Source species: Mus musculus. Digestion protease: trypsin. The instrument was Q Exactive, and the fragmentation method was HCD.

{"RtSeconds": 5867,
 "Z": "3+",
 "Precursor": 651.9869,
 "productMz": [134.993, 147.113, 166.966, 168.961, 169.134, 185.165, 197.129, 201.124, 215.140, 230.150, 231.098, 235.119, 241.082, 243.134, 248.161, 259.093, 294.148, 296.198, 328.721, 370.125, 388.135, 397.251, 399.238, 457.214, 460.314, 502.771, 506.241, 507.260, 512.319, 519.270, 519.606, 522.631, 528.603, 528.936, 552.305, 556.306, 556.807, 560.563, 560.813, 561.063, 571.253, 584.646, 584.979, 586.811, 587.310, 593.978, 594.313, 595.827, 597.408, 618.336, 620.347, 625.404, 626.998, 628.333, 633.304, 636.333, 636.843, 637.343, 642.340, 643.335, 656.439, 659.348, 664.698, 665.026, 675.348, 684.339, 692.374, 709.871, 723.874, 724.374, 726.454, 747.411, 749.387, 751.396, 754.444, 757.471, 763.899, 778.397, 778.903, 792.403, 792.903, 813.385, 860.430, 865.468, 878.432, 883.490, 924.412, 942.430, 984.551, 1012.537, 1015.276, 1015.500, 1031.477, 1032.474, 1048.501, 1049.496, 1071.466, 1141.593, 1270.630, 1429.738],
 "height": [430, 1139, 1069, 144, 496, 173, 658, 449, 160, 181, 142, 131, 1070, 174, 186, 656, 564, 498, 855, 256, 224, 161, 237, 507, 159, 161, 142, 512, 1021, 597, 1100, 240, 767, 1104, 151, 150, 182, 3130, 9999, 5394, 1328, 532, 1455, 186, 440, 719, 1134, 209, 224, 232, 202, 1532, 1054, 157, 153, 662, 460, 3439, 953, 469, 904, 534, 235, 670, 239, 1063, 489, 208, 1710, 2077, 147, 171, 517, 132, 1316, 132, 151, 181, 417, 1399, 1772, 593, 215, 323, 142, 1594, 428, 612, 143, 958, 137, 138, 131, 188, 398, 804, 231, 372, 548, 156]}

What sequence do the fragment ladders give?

The neutral mass is 1952.939 Da for the 3+ precursor at m/z 651.9869.

y ions in order from the C-terminus, measured from water plus a proton (19.018):
y1 147.113: +128.095 = K
y2 294.148: +147.035 = M(+15.99)
y3 457.214: +163.066 = Y
y4 571.253: +114.039 = N
y5 684.339: +113.086 = L/I
y6 813.385: +129.046 = E
y7 942.430: +129.045 = E
y8 1071.466: +129.036 = E
From the final y ion to the whole peptide (MH+): 882.48 = a gap, left open

The b-ion series, read from the N-terminus, with a start of 1.007 (one proton):
b? 399.238: +398.231 = a gap, left open
b? 512.319: +113.081 = L/I
b? 625.404: +113.085 = L/I
b? 754.444: +129.040 = E
b? 883.490: +129.046 = E
b? 1012.537: +129.047 = E
b? 1141.593: +129.056 = E
b? 1270.630: +129.037 = E

These steps get as far as <398.231>LLEEEEELNYM(+15.99)K, leaving the gaps open. L stands for leucine or isoleucine, which have the same mass.

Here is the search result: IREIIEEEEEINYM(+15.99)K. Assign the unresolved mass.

398.231 = IRE (calculated 398.228)
Its calculated mass is 1952.940 Da, and the precursor gives 1952.939.

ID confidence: very strong
Labelled peaks: 883.490: b7 | 625.404: b5 | 571.253: y4 | 754.444: b6 | 147.113: y1 | 684.339: y5 | 512.319: b4 | 1012.537: b8 | 942.430: y7 | 813.385: y6 | 294.148: y2 | 1270.630: b10 | 749.387: b12^2+ | 507.260: y4-CH4SO | 457.214: y3 | 924.412: y7-H2O | 1141.593: b9 | 865.468: b7-H2O | 370.125: int. EEE-H2O | 399.238: b3 | 1071.466: y8 | 388.135: int. EEE | 597.408: a5 | 620.347: y5-CH4SO | 230.150: y2-CH4SO | 726.454: a6 | 878.432: y7-CH4SO